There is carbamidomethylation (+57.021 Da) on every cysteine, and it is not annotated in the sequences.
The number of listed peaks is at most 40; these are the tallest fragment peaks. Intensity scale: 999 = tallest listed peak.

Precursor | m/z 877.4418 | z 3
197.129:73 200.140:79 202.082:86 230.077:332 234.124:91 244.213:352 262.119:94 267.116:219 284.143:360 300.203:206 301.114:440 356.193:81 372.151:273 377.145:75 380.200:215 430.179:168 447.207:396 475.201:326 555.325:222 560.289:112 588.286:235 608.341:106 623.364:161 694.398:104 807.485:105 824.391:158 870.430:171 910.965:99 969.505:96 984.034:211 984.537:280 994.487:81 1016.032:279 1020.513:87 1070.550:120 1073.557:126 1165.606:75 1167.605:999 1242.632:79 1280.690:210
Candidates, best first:
  NDAALDPLGWTGHSGM[Oxidation]AILAPHLTR 0.90
Error: -1.3 ppm
Intensity explained: 32%
Neutral mass: 2629.304 Da
Residues the ladder does not order: N1-D2, P7-L8, G9-I18, P21-R25
Labelled peaks: 202.082 = a2+, 230.077 = b2+, 301.114 = b3+, 372.151 = b4+, 623.364 = y5+, 694.398 = y6+, 807.485 = y7+, 910.965 = y17++, 984.034 = y19-CH4SO++, 984.537 = y19-CH4SO++ iso1, 1016.032 = y19++, 1073.557 = y20++, 1165.606 = y22++

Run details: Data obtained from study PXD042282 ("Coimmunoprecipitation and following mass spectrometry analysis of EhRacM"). Organism(s): Entamoeba histolytica HM-1:IMSS. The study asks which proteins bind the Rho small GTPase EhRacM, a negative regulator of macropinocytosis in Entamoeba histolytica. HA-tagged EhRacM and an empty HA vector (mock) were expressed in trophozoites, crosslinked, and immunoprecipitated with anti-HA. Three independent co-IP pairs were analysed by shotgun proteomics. Recorded for this sample: strain: HM-1:IMSS; material: trophozoites; genotype: HA-EhRacM overexpression; treatment: DSP crosslinking; medium: BIS medium; extract: anti-HA co-immunoprecipitation eluate. Peptides were generated by digestion with trypsin. The experiment used Orbitrap Fusion Lumos as its mass spectrometer.